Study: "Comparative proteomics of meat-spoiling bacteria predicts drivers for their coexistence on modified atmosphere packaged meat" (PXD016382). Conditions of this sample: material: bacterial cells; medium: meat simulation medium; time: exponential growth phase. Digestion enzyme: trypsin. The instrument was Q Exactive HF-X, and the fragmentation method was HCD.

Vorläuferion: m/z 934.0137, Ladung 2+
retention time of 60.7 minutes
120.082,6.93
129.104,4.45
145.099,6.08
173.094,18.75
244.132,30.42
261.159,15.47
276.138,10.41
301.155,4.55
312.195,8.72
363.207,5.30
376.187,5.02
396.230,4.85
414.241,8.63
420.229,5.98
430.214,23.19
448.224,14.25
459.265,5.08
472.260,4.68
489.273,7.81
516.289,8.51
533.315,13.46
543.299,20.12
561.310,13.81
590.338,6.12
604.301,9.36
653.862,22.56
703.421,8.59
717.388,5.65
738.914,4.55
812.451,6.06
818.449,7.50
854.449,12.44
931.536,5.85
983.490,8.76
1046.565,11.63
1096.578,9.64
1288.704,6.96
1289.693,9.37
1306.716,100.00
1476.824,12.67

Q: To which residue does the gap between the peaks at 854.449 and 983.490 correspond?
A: Observed difference: 129.041. Matching residue: glutamate (E). Residue mass: 129.043.

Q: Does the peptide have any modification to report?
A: No, none.

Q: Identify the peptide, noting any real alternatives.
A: {"TAAFGLPILEHIDLDNK": "99%"}

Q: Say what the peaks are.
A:
120.082	immonium F
129.104	y1-18
145.099	a2
173.094	b2
244.132	b3
261.159	y2
276.138	int(AFG)
376.187	y3
420.229	a5
430.214	b5-18
448.224	b5
489.273	y4
533.315	a6
543.299	b6-18
561.310	b6
590.338	int(PILEH)
604.301	y5
653.862	y11^2+
703.421	int(PILEHI)
717.388	y6
738.914	y13^2+
812.451	y14^2+
854.449	y7
983.490	y8
1096.578	y9
1288.704	y11-18
1289.693	y11-17
1306.716	y11
1476.824	y13